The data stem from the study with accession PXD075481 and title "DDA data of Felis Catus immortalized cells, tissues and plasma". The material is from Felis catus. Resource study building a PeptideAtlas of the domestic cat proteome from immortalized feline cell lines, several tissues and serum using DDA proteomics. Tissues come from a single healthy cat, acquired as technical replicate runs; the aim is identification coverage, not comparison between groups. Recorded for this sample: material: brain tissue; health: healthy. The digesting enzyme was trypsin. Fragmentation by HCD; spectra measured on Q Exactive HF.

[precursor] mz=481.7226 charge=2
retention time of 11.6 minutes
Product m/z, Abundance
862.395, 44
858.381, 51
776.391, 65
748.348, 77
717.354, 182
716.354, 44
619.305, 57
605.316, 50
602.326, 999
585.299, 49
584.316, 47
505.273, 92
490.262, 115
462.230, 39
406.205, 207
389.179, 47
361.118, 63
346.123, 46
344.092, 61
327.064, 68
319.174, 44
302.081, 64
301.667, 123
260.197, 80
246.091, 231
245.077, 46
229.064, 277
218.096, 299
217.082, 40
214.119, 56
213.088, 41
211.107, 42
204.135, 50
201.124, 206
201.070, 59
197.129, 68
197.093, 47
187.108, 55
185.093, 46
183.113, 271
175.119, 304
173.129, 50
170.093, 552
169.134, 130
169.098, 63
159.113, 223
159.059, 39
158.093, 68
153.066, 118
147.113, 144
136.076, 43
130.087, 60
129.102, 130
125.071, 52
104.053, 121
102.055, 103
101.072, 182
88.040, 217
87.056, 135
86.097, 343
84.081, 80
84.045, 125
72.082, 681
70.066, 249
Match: NMDPVSSGR
How sure: high, 99%
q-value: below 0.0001; From protein: G protein-regulated inducer of neurite outgrowth C-terminal domain-containing protein (GPRIN1, A0ABI7ZHQ7); Position in protein: 368-376; Taxon: Felis catus; Neutral mass: 961.431 Da
Fragment assignments:
70.066 → Imm-P
72.082 → Imm-V
87.056 → a1
88.040 → Imm-D
104.053 → Imm-M
158.093 → y1-NH3
159.113 → internal VS-CO
169.098 → internal VS-H2O
169.134 → internal PV-CO
175.119 → y1
185.093 → internal DP-CO
187.108 → internal VS
197.129 → internal PV
213.088 → internal DP
218.096 → a2
229.064 → b2-NH3
246.091 → b2
301.667 → y6^2
319.174 → y3
344.092 → b3-NH3
361.118 → b3
389.179 → y4-NH3
406.205 → y4
505.273 → y5
584.316 → y6-H2O
585.299 → y6-NH3
602.326 → y6
717.354 → y7